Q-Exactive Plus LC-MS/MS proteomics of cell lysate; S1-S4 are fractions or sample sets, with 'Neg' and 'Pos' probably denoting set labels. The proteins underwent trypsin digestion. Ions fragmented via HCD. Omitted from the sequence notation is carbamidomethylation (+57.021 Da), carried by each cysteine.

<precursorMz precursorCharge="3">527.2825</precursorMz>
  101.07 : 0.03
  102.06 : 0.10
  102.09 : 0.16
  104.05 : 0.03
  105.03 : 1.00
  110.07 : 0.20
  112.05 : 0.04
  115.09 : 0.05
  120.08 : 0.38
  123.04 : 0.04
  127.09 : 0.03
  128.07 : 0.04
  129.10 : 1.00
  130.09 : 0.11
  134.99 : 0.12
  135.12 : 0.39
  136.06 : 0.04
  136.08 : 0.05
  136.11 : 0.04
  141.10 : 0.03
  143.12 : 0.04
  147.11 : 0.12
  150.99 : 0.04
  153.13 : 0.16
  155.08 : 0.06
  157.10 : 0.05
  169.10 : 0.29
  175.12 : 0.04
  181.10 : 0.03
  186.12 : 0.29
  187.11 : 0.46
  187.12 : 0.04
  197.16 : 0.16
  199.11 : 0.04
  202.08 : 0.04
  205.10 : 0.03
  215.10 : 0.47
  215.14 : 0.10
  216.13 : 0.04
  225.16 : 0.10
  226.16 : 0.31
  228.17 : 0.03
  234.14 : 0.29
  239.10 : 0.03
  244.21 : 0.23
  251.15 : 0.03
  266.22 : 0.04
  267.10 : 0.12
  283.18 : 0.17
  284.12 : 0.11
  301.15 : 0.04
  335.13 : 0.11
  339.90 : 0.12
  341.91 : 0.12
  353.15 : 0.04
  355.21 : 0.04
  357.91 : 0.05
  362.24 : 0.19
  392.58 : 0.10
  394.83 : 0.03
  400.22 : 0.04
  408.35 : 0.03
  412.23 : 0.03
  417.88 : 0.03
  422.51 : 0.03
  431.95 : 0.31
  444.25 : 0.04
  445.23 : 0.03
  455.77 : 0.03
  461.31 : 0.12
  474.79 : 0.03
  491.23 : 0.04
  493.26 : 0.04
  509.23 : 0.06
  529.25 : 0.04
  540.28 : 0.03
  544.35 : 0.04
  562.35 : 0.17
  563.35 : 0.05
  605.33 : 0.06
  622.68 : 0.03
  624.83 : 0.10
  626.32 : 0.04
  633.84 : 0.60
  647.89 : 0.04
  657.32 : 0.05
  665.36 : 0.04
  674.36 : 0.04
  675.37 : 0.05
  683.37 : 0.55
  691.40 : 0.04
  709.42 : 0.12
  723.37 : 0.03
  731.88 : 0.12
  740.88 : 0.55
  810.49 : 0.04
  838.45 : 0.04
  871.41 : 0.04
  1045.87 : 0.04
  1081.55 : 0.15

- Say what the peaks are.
  147.11 (y1), 234.14 (y2), 362.24 (y3), 461.31 (y4), 562.35 (y5), 709.42 (y6), 1081.55 (y9), 605.33 (y10^2+), 633.84 (y11^2+), 683.37 (y12^2+), 740.88 (y13^2+), 215.10 (b2), 871.41 (b8), 129.10 (y1-H2O), 130.09 (y1-NH3), 216.13 (y2-H2O), 624.83 (y11-H2O^2+), 674.36 (y12-H2O^2+), 731.88 (y13-H2O^2+), 187.11 (a2), 301.15 (int. GKD), 400.22 (int. DVGK), 101.07 (Q immonium), 102.06 (E immonium), 120.08 (F immonium)

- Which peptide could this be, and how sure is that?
  VDVGKDQEFTVKSK [confident, 99%]

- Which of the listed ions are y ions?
  y1, y2, y3, y4, y5, y6, y9, y10, y11, y12 and y13.